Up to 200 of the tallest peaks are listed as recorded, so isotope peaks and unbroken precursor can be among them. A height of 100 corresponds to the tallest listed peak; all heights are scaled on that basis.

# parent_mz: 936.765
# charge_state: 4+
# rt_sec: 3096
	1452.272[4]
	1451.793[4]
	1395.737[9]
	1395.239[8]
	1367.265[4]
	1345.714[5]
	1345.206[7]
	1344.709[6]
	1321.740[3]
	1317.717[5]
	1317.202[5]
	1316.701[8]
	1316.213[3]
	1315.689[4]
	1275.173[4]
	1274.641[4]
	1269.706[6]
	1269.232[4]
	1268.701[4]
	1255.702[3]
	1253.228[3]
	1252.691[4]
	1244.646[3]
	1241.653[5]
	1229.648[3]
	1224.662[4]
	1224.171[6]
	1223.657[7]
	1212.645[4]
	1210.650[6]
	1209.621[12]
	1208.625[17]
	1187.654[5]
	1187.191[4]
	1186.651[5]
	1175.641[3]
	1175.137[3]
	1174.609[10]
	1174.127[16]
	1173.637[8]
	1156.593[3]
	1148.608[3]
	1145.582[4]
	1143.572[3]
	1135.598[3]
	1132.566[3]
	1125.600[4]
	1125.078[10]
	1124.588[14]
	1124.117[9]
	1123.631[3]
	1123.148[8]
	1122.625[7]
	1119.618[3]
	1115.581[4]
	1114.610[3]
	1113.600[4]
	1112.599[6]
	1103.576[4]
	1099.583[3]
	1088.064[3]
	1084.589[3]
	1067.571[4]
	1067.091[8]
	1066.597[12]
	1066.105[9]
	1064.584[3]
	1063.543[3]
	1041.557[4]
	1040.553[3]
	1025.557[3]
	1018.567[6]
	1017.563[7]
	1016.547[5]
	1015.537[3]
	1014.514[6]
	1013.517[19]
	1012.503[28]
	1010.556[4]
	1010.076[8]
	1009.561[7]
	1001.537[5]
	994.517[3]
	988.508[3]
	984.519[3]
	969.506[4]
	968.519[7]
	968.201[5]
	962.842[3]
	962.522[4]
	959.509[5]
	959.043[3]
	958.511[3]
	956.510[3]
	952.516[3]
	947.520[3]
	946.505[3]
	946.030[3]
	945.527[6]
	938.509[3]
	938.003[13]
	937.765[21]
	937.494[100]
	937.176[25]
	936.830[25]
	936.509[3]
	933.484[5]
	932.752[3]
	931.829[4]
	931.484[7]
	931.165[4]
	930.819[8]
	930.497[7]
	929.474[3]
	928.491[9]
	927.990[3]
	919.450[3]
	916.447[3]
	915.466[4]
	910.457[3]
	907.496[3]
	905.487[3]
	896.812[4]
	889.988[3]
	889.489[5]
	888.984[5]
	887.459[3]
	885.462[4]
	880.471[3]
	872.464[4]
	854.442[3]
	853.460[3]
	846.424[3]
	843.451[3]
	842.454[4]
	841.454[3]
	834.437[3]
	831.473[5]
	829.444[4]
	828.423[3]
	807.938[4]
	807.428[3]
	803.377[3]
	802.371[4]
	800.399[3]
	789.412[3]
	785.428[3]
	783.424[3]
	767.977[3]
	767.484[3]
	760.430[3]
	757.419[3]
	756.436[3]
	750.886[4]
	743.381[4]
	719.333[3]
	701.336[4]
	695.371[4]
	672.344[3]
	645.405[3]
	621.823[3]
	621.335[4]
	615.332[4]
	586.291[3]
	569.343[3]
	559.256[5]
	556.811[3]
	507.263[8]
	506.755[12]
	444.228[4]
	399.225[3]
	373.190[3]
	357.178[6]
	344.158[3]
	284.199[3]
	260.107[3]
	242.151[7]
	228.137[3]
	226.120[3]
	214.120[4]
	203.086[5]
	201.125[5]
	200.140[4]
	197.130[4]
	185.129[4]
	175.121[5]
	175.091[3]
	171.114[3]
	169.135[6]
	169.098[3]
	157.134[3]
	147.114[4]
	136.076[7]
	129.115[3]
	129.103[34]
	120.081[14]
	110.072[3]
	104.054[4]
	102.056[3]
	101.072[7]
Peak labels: y1 +K at 147.114, y4 +EYF at 586.291, y6 +TD at 802.371, y7 +L at 915.466, y8 +P at 1012.503, y8^2 at 506.755, y10 +PV at 1208.625, y15^2 at 853.460, y16^2 +A at 888.984, y17^2 +L at 945.527, y18^2 +Q at 1009.561, y19^2 +I at 1066.105, y20^2 +L at 1122.625, y21^2 +Q at 1186.651, y23^2 +EM at 1316.701, b2 +LA at 185.129, b7 at 756.436, b10 +EQV at 1112.599, b10^2 at 556.811, b11 +E at 1241.653, b11^2 at 621.335, b13^2 +MQ at 750.886, b14^2 +L at 807.428, b16^2 +IQ at 927.990, b17^2 +L at 984.519, b20^2 +AQA at 1119.618, b23^2 +GKL at 1268.701, y1-H2O at 129.103, y16-NH3^2 at 880.471, b4-NH3^2 at 197.130, b11-H2O at 1223.657, a2 at 157.134, int. EQV at 357.178, int. PQF at 373.190, int. PQFA at 444.228, imm. Q at 101.072, imm. E at 102.056, imm. M at 104.054, imm. F at 120.081, imm. Y at 136.076, y6 iso1 at 803.377, y16^2 iso1 at 889.489, y16^2 iso2 at 889.988, y17^2 iso1 at 946.030, b10 iso1 at 1113.600, b10 iso2 at 1114.610, y10 iso1 at 1209.621, b11-H2O iso1 at 1224.662, y23^2 iso1 at 1317.202
Shortlist: {"LAKPQFAEQVEMQLIQLAQAGKLPVPLTDEYFK": "probable"}
Mods: none
Chemical formula: C173H275N41O49S
Calculated monoisotopic mass: 3743.0008 Da
Share of listed intensity explained: 27%
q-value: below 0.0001
Protein: DNA-binding protein MMP0157 (MMP0157, Q6M0W1)
Residues: 65-97
Observed mass: 3743.031 Da
Stretches of unproven order: L1-A2, K3-A7, E8-V10, Q19-A20, G21-L23, P24-V25, T28-D29, E30-F32

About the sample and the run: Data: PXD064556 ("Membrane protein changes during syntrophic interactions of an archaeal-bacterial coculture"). Organisms in this study: Nitratidesulfovibrio vulgaris str. Hildenborough and Methanococcus maripaludis S2. Recorded for this sample: material: whole cells; medium: CCMA medium, anaerobic, 37 °C; time: stationary phase. enzyme=trypsin. How were the spectra acquired? On Orbitrap Exploris 480, using HCD.